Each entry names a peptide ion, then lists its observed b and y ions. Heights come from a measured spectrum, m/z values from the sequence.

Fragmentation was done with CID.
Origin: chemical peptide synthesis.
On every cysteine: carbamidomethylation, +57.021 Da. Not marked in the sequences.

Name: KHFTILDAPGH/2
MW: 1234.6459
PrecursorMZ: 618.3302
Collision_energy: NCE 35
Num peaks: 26
213.098 2 y2
266.161 3 b2
310.151 16 y3
314.184 1 b5^2
381.188 18 y4
412.219 1 y8^2
413.230 3 b3
428.240 1 b7^2
463.758 1 b8^2
485.753 1 y9^2
496.215 7 y5
512.285 1 b9^2
514.277 2 b4
540.795 1 b10^2
554.283 100 y10^2
609.299 24 y6
627.361 4 b5
722.383 6 y7
740.445 5 b6
823.431 14 y8
855.472 20 b7
926.509 16 b8
970.499 18 y9
1023.562 1 b9
1080.584 6 b10
1107.558 4 y10

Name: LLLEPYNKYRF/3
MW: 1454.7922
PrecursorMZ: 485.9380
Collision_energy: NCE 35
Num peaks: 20
166.086 1 y1
227.175 60 b2
243.129 3 y3^2
307.176 1 y4^2
322.187 1 y2
340.259 5 b3
364.198 1 y5^2
445.730 1 y6^2
469.302 3 b4
566.355 1 b5
615.319 100 y9^2
645.864 1 b10^2
671.861 88 y10^2
727.389 1 y5
729.418 1 b6
843.461 1 b7
890.452 1 y6
971.556 1 b8
987.505 3 y7
1116.547 1 y8

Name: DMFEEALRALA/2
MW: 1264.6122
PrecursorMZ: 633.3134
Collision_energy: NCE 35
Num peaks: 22
203.139 2 y2
247.075 1 b2
272.184 1 y5^2
274.176 2 y3
394.143 1 b3
430.277 8 y4
496.729 13 b8^2
510.280 2 y9^2
523.186 4 b4
532.247 68 b9^2
543.361 3 y5
588.790 100 b10^2
614.398 2 y6
652.228 1 b5
723.265 3 b6
743.441 2 y7
836.349 7 b7
872.484 2 y8
992.451 13 b8
1019.552 1 y9
1063.488 53 b9
1176.572 1 b10

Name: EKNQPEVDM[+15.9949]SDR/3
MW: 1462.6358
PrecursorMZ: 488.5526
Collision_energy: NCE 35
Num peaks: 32
175.119 3 y1
186.598 1 b3^2
189.093 1 y3^2
250.627 1 b4^2
258.145 1 b2
262.610 6 y4^2
290.146 4 y2
299.153 1 b5^2
320.124 32 y5^2
363.674 5 b6^2
369.658 30 y6^2
372.188 1 b3
377.178 15 y3
413.209 8 b7^2
434.179 3 y7^2
470.722 21 b8^2
482.706 100 y8^2
500.246 6 b4
524.213 18 y4
544.240 3 b9^2
546.735 2 y9^2
597.299 1 b5
603.756 7 y10^2
639.240 61 y5
645.269 1 b11^2
667.804 1 y11^2
726.342 3 b6
738.309 37 y6
825.410 1 b7
867.351 2 y7
940.437 1 b8
964.404 2 y8

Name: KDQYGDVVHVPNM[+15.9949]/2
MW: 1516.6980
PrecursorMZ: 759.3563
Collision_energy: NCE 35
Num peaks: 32
244.129 1 b2
280.096 3 y2
354.153 1 b6^2
372.188 1 b3
377.149 46 y3
406.210 1 y7^2
453.222 1 b8^2
476.217 8 y4
492.234 1 y9^2
521.751 2 b9^2
535.251 1 b4
571.285 2 b10^2
592.273 1 b5
613.276 7 y5
619.812 1 b11^2
637.795 1 y11^2
676.833 7 b12^2
695.309 2 y12^2
707.299 8 b6
712.345 5 y6
806.368 4 b7
811.413 6 y7
905.436 10 b8
926.440 1 y8
983.461 4 y9
1042.495 14 b9
1141.564 100 b10
1146.525 3 y10
1238.616 1 b11
1274.583 1 y11
1352.659 1 b12
1389.610 4 y12

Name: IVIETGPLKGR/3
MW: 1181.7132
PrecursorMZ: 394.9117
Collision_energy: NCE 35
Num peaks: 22
175.119 1 y1
213.160 12 b2
232.140 1 y2
237.163 1 y4^2
285.690 1 y5^2
314.200 1 y6^2
326.244 1 b3
360.235 1 y3
364.724 2 y7^2
429.246 3 y8^2
455.286 1 b4
476.297 1 b9^2
485.788 100 y9^2
535.322 8 y10^2
556.334 1 b5
570.372 1 y5
613.356 1 b6
627.394 1 y6
710.408 1 b7
728.441 1 y7
823.492 1 b8
857.484 1 y8

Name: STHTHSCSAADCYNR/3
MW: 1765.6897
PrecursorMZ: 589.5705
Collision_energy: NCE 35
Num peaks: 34
175.119 4 y1
189.087 4 b2
289.162 6 y2
326.146 5 b3
364.145 14 y5^2
399.664 13 y6^2
406.161 14 b7^2
427.194 7 b4
435.182 4 y7^2
449.677 31 b8^2
452.225 29 y3
485.196 70 b9^2
520.714 92 b10^2
558.714 9 y9^2
564.253 26 b5
578.228 97 b11^2
602.229 7 y10^2
612.256 49 y4
651.284 6 b6
658.243 14 b12^2
670.759 7 y11^2
721.283 18 y12^2
727.283 96 y5
739.775 9 b13^2
789.812 28 y13^2
796.796 4 b14^2
798.320 100 y6
811.315 3 b7
869.357 18 y7
956.389 18 y8
969.384 3 b9
1040.421 4 b10
1155.448 2 b11
1203.452 1 y10

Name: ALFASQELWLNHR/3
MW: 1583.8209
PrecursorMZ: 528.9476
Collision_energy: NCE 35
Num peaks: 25
175.119 1 y1
185.128 5 b2
213.614 1 y3^2
270.156 1 y4^2
312.178 1 y2
332.197 2 b3
363.196 1 y5^2
403.234 1 b4
419.738 1 y6^2
426.221 1 y3
484.259 1 y7^2
490.266 1 b5
539.305 1 y4
548.288 1 y8^2
591.804 6 y9^2
618.325 1 b6
627.323 13 y10^2
700.857 100 y11^2
725.384 1 y5
747.367 1 b7
757.399 1 y12^2
838.468 1 y6
860.451 1 b8
1046.531 1 b9
1159.615 1 b10